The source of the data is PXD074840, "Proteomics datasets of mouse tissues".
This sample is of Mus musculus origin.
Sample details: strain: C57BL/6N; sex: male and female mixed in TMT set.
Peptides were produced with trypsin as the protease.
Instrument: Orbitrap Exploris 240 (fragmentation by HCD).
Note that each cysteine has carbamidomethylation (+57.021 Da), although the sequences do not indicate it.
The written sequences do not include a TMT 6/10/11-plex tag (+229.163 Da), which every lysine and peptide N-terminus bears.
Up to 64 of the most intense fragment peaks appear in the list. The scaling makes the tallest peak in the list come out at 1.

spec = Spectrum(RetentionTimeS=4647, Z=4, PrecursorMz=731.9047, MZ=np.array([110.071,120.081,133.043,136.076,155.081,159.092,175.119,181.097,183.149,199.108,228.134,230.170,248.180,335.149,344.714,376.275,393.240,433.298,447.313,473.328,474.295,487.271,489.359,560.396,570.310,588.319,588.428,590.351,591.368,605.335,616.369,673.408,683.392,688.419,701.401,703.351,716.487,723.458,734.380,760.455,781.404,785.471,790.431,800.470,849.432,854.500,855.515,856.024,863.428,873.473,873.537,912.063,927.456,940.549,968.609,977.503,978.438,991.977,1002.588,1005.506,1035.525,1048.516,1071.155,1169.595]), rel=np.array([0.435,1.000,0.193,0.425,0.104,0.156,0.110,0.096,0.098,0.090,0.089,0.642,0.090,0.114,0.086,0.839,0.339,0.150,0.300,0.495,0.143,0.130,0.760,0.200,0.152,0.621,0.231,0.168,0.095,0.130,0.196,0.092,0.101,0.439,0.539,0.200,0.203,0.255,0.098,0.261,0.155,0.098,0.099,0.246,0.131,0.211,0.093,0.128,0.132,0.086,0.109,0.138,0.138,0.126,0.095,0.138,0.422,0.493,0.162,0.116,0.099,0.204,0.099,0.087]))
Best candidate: MLMEEDPEKYEELLQVIK [99%]
Modifications: only the fixed ones; Formula: C123[13C]12H221N24[15N]3O39S2; Theoretical neutral mass: 2923.5895 Da; Share of listed intensity explained: 35%; Bond coverage: 13 of 17; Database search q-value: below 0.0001; Protein match: NADPH-dependent 3-demethoxyubiquinone 3-hydroxylase, mitochondrial (Coq7, P97478); Taxon: Mus musculus; Neutral mass: 2923.590 Da
Assignments: 136.076 (imm(Y)), 230.170 (intact tag), 376.275 (y1), 474.295 (b2), 489.359 (y2), 588.428 (y3), 605.335 (b3), 716.487 (y4), 734.380 (b4), 781.404 (b9++), 863.428 (b5), 927.456 (b11++), 978.438 (b6), 991.977 (b12++), 1005.506 (internal PEKYEE), 1048.516 (b13++)